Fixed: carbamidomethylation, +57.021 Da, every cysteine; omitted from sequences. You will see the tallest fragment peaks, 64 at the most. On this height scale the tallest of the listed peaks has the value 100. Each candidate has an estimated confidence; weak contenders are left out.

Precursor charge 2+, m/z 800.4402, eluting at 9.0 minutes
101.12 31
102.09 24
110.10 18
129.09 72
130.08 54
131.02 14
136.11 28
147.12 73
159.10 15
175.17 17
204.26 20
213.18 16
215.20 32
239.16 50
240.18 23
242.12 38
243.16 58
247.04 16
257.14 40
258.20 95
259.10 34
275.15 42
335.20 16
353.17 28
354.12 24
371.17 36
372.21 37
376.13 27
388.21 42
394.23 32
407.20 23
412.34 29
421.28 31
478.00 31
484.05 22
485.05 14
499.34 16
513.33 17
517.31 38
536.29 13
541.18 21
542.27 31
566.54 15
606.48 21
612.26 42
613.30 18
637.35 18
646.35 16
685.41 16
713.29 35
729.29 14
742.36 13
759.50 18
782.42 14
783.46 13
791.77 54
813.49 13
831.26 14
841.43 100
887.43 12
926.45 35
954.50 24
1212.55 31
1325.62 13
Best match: VRDLQTQLEELQK
Confidence in the match: high, 99%
Other contenders: -
Theoretical neutral mass: 1598.8628 Da | Explained intensity: 48% | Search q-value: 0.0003 | Residues whose order the peaks leave open: V1-D3, L4-Q5
What each peak is:
y1 147.12
y2 275.15
y3 388.21
y4 517.31
y5 646.35
y6 759.50
y7 887.43
b3 371.17
b5 612.26
b6 713.29
b7 841.43
b7++ 421.28
b8 954.50
b9++ 542.27
b10 1212.55
b11 1325.62
y1-H2O 129.09
y2-H2O 257.14
y4-H2O 499.34
y10-H2O++ 606.48
b2-NH3 239.16
b3-H2O 353.17
a6 685.41
parent-H2O++ 791.77
b5 isotope 613.30

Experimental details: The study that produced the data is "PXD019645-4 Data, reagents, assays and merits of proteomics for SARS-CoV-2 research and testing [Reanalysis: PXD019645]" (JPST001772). Digested with trypsin. Acquisition was done on Orbitrap Fusion Lumos. Fragment masses are of low resolution, good to about 0.5 m/z.